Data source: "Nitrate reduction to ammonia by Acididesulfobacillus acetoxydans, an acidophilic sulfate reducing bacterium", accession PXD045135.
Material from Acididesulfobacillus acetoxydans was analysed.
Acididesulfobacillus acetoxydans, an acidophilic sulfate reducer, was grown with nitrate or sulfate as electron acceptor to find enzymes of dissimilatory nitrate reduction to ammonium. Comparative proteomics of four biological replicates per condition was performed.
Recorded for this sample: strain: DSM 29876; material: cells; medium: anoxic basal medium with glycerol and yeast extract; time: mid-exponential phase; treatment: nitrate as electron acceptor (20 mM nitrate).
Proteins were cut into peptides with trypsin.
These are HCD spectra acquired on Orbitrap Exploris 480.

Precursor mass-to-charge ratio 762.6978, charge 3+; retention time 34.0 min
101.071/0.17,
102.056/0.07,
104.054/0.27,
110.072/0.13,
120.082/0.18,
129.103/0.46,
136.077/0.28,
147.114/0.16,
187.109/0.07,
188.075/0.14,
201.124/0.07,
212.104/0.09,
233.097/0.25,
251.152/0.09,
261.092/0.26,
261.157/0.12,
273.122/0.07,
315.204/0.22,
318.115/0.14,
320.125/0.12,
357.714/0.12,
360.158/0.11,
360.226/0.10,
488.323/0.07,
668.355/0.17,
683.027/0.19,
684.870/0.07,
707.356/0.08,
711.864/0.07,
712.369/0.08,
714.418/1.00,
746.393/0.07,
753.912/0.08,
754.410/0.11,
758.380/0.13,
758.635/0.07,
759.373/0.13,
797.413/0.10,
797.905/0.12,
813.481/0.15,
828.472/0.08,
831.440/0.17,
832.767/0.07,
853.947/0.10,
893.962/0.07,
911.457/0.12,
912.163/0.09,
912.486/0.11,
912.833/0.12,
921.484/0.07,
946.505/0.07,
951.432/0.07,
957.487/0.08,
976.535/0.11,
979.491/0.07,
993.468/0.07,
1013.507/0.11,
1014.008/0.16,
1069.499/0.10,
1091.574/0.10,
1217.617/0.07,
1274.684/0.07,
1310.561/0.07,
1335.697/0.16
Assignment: MEGFDLGNSPFDYVPEKVGGK (99%)
Formula: C103H152N24O33S
Calculated monoisotopic mass: 2285.0674 Da
Matched intensity: 61%
Backbone bonds with an ion: 15 of 20
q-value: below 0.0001
Protein's organism: Acididesulfobacillus acetoxydans
Identified fragments:
- 102.056: E immonium
- 104.054: M immonium
- 120.082: F immonium
- 129.103: y1-H2O
- 136.077: Y immonium
- 147.114: y1
- 187.109: y2-NH3
- 233.097: a2
- 261.092: b2
- 261.157: y3
- 318.115: b3
- 320.125: GFD internal
- 357.714: y7^2+
- 360.158: PFD internal
- 360.226: y4
- 488.323: y5
- 668.355: y12^2+
- 711.864: y13^2+
- 712.369: y13^2+ iso1
- 714.418: y7
- 797.413: y15^2+
- 813.481: y8
- 853.947: y16^2+
- 911.457: y17^2+
- 1013.507: y19^2+
- 1014.008: y19^2+ iso1
- 1069.499: y20-NH3^2+
- 1091.574: y10
- 1310.561: b12
- 1335.697: y12
Probable second peptide in the scan: SGQTAGGPITVTFWHSMGGVPAK, charge 3, m/z 762.72; its peaks: b3 273.122, y3 315.204, y8 746.393, b13 1217.617